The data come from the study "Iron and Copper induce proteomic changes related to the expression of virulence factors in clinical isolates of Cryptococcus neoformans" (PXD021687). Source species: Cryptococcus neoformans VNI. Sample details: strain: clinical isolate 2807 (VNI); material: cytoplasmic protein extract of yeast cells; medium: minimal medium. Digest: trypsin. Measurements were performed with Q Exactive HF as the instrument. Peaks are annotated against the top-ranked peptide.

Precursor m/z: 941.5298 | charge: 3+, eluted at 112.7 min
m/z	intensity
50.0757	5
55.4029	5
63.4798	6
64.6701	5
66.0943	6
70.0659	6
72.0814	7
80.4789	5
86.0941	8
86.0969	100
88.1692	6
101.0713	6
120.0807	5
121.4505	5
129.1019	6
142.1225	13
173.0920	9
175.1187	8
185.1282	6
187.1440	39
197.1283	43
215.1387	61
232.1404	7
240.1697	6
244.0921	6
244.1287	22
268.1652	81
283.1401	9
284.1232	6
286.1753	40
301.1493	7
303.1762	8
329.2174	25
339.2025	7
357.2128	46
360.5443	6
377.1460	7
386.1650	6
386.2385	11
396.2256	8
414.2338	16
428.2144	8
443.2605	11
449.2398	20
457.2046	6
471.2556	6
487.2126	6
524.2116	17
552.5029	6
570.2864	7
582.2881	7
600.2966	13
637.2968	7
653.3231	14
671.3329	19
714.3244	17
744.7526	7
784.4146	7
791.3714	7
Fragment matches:
imm P 70.0659
imm V 72.0814
imm L/I 86.0969
imm Q 101.0713
TA internal 173.0920
y1 175.1187
AL internal 185.1282
a2 187.1440
b2-H2O 197.1283
b2 215.1387
DQ internal 244.0921
TAA internal 244.1287
b3-H2O 268.1652
b3 286.1753
TAAG internal 301.1493
a4 329.2174
b4-H2O 339.2025
b4 357.2128
a5 386.2385
b5-H2O 396.2256
b5 414.2338
DQLA internal 428.2144
a6 443.2605
PTGSN internal 457.2046
b6 471.2556
b7-H2O 582.2881
b7 600.2966
b8-H2O 653.3231
b8 671.3329
b9 784.4146
Peptide matches:
#1 ITAAGGEALTLDQLALRAPTGSNTVLLR | 90%
Modified residues: none
Chemical formula: C122H212N36O40
Monoisotopic mass: 2821.5662 Da
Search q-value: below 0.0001
From protein: Large subunit ribosomal protein L18-A (CNAG_01224, J9VT96)
Observed mass: 2821.568 Da
Stretches of unproven order: I1-T2, T10-L27